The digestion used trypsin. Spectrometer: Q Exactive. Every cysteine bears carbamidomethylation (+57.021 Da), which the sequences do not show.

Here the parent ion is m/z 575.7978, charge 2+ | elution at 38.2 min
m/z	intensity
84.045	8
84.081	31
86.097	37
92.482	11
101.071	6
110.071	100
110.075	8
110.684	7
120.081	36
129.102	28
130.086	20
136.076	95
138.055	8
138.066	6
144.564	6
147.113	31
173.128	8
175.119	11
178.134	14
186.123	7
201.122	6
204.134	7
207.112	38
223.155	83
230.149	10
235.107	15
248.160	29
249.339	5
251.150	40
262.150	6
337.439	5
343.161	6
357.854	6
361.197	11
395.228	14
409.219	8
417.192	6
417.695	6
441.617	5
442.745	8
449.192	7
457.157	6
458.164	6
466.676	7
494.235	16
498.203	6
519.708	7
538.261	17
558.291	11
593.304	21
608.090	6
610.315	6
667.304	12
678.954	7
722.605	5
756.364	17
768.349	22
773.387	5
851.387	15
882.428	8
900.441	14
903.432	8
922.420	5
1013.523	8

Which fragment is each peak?
y1 +K (147.113) | y2 +T (248.160) | y3 +F (395.228) | y4 +Y (558.291) | y7 +QDV (900.441) | y8 +I (1013.523) | b2 +HI (251.150) | b4 +QD (494.235) | b5 +V (593.304) | b6 +Y (756.364) | b7 +F (903.432) | y1-H2O (129.102) | y1-NH3 (130.086) | y2-H2O (230.149) | y7-H2O (882.428) | b3-H2O (361.197) | a2 (223.155) | internal QDV (343.161) | imm Q-NH3 (84.045) | imm K-NH3 (84.081) | imm L/I (86.097) | imm Q (101.071) | imm H (110.071) | imm F (120.081) | imm Y (136.076)

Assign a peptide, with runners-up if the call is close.
HIQDVYFTK (confidence 99%)

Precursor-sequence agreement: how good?
The expected m/z is 575.7982, making the error -0.7 ppm.